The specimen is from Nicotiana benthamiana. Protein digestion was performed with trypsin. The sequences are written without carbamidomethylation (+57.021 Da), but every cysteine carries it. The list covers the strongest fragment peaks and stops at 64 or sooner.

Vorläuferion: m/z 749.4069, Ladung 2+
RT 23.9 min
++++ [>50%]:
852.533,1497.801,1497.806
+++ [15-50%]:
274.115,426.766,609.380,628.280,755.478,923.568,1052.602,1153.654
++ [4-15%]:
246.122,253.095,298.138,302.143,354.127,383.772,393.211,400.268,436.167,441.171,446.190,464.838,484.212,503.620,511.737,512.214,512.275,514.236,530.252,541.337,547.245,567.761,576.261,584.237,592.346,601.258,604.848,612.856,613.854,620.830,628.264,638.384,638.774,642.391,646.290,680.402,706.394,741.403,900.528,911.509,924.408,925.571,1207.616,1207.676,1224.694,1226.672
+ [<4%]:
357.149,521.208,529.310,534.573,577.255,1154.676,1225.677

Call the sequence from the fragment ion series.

Converting the precursor at m/z 749.4069 (2+) to neutral mass gives 1496.799 Da.

The y ladder begins at 19.018 (water plus a proton) and is read from the C-terminus:
y 400.268: +381.250 = an unread stretch
y 529.310: +129.042 = E
y 642.391: +113.081 = L/I
y 755.478: +113.087 = L/I
y 852.533: +97.055 = P
y 923.568: +71.035 = A
y 1052.602: +129.034 = E
y 1153.654: +101.052 = T
y 1224.694: +71.040 = A
MH+ - last y ion: 273.11 = perhaps C(+57.02) + L/I, or S + W (order unknown)

With a proton (1.007) as the starting point, the b ladder from the N-terminus reads:
b2 274.115: +273.108 = perhaps C(+57.02) + L/I, or S + W (order unknown)
b 646.290: +372.175 = tentatively W + W

Partial sequence: <gap 273.108>ATEAPLLE<gap 381.250>. I and L are not distinguished.

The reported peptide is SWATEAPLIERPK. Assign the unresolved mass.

273.108: SW, 273.111 by calculation
381.250: RPK, 381.249 by calculation
Total: 1496.799 Da calculated, 1496.799 Da from the precursor.

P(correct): 0.99
Ion assignments:
a2	246.122
b2	274.115
internal EAP	298.138
y3	400.268
y7^2	426.766
y4-17	512.275
y4	529.310
y11^2	612.856
b6-18	628.280
y5	642.391
b6	646.290
y6	755.478
y7	852.533
y8	923.568
y9	1052.602
y10	1153.654
y11-17	1207.676
y11	1224.694
precursor	1497.806